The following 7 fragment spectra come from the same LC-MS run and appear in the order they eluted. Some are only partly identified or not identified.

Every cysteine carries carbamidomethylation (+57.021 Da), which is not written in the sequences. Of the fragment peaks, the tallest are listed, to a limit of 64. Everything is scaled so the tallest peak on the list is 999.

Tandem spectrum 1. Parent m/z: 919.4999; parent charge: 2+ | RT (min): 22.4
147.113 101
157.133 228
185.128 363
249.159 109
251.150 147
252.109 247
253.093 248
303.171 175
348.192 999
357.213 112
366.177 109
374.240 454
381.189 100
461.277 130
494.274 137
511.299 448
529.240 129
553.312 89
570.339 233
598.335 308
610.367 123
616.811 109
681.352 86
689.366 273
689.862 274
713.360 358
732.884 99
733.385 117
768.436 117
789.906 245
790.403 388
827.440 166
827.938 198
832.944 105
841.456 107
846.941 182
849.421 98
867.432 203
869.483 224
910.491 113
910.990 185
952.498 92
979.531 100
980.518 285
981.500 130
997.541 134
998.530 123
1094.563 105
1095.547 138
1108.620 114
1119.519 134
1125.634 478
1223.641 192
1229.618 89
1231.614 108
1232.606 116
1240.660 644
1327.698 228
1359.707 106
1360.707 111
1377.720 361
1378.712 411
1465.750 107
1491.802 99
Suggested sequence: AIYLHDKQTGTVHNLK
Assignment confidence: 0.99
Other possibilities: -
Mass error: +0.3 ppm | Share of listed intensity explained: 82% | Bond coverage: 13 of 15 | Protein match: T9SS type A sorting domain-containing protein (Fjoh_3108, A5FF99)
Identified fragments: 147.11: y1 | 157.13: a2 | 185.13: b2 | 251.15: LH internal | 252.11: HN internal | 253.09: HD internal | 348.19: b3 | 357.21: y3-NH3 | 366.18: LHD internal | 374.24: y3 | 381.19: HDK internal | 461.28: b4 | 494.27: y4-NH3 | 511.30: y4 | 529.24: YLHD internal | 570.34: a5 | 598.34: b5 | 610.37: y5 | 689.37: y12++ | 689.86: y12++ isotope | 713.36: b6 | 732.88: b13++ | 733.39: b13++ isotope | 768.44: y7 | 789.91: b14++ | 790.40: b14++ isotope | 827.44: y14++ | 827.94: y14++ isotope | 841.46: b7 | 869.48: y8 | 910.49: precursor-H2O++ | 910.99: precursor-NH3++ | 979.53: y9-H2O | 980.52: y9-NH3 | 997.54: y9 | 1108.62: y10-NH3 | 1125.63: y10 | 1223.64: y11-NH3 | 1240.66: y11 | 1327.70: b12 | 1359.71: y12-H2O | 1360.71: y12-NH3 | 1377.72: y12 | 1378.71: y12 isotope

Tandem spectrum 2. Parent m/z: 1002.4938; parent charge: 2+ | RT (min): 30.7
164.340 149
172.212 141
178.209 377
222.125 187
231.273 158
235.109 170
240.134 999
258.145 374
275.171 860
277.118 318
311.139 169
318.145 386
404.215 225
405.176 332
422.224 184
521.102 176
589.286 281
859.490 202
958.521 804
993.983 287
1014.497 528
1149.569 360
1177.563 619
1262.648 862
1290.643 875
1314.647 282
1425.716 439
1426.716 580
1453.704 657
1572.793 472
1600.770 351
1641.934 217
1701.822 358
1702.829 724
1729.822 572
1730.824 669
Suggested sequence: LRDVNNSTNYLYFEKQ
Assignment confidence: 0.90
Other possibilities: -
Mass error: -0.9 ppm | Share of listed intensity explained: 63% | Bond coverage: 6 of 15 | Protein match: Hypothetical lipoprotein (Fjoh_0159, A5FNM6)
Identified fragments: 258.15: y2-NH3 | 275.17: y2 | 404.22: y3 | 589.29: b10++ | 993.98: precursor-NH3++ | 1014.50: b9 | 1149.57: a10 | 1177.56: b10 | 1262.65: a11 | 1290.64: b11 | 1425.72: a12 | 1426.72: a12 isotope | 1453.70: b12 | 1600.77: b13 | 1701.82: a14 | 1702.83: a14 isotope | 1729.82: b14 | 1730.82: b14 isotope

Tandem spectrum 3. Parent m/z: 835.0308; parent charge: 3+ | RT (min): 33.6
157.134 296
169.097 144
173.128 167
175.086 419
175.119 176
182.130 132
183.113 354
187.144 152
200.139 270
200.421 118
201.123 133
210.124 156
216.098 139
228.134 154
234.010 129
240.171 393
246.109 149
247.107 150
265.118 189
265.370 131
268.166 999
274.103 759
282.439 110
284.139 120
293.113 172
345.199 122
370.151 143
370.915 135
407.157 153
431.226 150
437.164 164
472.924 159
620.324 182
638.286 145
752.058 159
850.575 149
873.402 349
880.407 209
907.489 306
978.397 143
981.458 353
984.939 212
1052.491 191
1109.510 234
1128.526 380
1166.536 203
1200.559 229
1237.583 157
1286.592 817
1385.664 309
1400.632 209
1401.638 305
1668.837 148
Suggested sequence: SGEYTGYSSDAVSAFTMEKDTEK
Assignment confidence: 0.90
Other possibilities: -
Mass error: -1.5 ppm | Share of listed intensity explained: 29% | Bond coverage: 9 of 22 | Protein match: Candidate alpha glycosidase Glycoside hydrolase family 13 (Fjoh_1210, A5FKM1)
Identified fragments: 246.11: a3 | 274.10: b3 | 437.16: b4 | 620.32: y5 | 873.40: y16++ | 880.41: y7 | 981.46: y8 | 1128.53: y9 | 1286.59: y11 | 1385.66: y12

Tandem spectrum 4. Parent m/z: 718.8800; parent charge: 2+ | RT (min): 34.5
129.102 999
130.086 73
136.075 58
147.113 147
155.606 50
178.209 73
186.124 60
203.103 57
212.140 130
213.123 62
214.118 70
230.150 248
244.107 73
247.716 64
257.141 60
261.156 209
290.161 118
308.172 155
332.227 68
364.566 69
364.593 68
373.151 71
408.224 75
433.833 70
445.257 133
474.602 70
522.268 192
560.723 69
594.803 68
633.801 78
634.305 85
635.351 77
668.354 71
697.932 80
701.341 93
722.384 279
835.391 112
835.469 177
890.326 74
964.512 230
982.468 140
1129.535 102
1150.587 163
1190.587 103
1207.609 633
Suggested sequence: TKGWELSLNFNK
Assignment confidence: 0.99
Other possibilities: -
Mass error: -0.4 ppm | Share of listed intensity explained: 66% | Bond coverage: 11 of 11 | Protein match: SusC-like TonB-dependent receptor (Fjoh_4814, A5FAF5)
Identified fragments: 129.10: y1-H2O | 130.09: y1-NH3 | 147.11: y1 | 186.12: KG internal | 212.14: b2-H2O | 213.12: b2-NH3 | 230.15: b2 | 244.11: GW internal | 261.16: y2 | 373.15: GWE internal | 408.22: y3 | 522.27: y4 | 635.35: y5 | 668.35: y11++ | 722.38: y6 | 835.47: y7 | 964.51: y8 | 1150.59: y9 | 1190.59: y10-NH3 | 1207.61: y10

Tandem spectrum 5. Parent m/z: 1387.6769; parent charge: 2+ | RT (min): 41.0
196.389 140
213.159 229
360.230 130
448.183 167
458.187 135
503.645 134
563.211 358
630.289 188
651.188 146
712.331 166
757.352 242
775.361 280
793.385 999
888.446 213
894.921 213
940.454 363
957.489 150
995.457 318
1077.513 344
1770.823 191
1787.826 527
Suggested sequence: LVFANDDLVPVDAVNDHFPYNQGSK
Assignment confidence: 0.90
Other possibilities: -
Mass error: +1.6 ppm | Share of listed intensity explained: 68% | Bond coverage: 8 of 24 | Protein match: YD repeat protein (Fjoh_0606, A5FMC0)
Identified fragments: 213.16: b2 | 360.23: b3 | 448.18: FAND internal | 458.19: NDDL internal | 757.35: b7-H2O | 775.36: b7 | 793.39: y7 | 888.45: b8 | 940.45: y8 | 1077.51: y9 | 1770.82: y16-NH3 | 1787.83: y16

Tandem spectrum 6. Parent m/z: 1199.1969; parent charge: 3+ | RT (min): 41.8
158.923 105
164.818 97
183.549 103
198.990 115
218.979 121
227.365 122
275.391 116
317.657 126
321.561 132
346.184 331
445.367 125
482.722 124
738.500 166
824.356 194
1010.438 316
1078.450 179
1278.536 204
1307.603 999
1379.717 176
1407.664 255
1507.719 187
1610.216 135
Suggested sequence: NGNIDDRYESNFEEQNYTVPSIWFSEDGNR
Assignment confidence: 0.60
Other possibilities: -
Identified fragments: 346.18: y3 | 824.36: y7 | 1010.44: y8 | 1278.54: b11 | 1307.60: y11 | 1507.72: y13

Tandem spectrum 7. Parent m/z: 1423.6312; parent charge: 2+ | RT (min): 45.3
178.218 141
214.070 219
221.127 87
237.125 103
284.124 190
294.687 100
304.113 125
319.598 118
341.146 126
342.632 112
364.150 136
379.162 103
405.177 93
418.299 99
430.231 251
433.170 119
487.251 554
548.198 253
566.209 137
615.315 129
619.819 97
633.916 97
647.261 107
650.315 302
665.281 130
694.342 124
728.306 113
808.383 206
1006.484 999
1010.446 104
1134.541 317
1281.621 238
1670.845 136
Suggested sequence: SDTFDVVTYNM[+15.9949]EFFGAPTSAYGPADK
Assignment confidence: 0.90
Other possibilities: -
Mass error: +1.7 ppm | Share of listed intensity explained: 71% | Bond coverage: 10 of 25 | Protein match: Endonuclease/exonuclease/phosphatase (Fjoh_0074, A5FNW0)
Identified fragments: 284.12: PAD internal | 304.11: b3 | 341.15: GPAD internal | 364.15: DTF internal | 379.16: TYN internal | 430.23: y4 | 433.17: b4-H2O | 487.25: y5 | 548.20: b5-H2O | 566.21: b5 | 647.26: b6-H2O | 650.32: y6 | 665.28: b6 | 808.38: y8 | 1006.48: y10 | 1010.45: b9-H2O | 1134.54: y12 | 1281.62: y13

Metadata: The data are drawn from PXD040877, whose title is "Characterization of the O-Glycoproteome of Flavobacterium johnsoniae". Sample origin: Flavobacterium johnsoniae UW101. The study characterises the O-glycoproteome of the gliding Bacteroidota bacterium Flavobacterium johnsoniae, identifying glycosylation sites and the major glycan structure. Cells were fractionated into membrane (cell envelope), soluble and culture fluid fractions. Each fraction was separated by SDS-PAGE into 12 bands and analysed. Sample details: strain: UW101; extract: SDS-PAGE gel bands, trypsin digest. Proteins were proteolysed with trypsin. Instrument for these spectra: Orbitrap Fusion Lumos.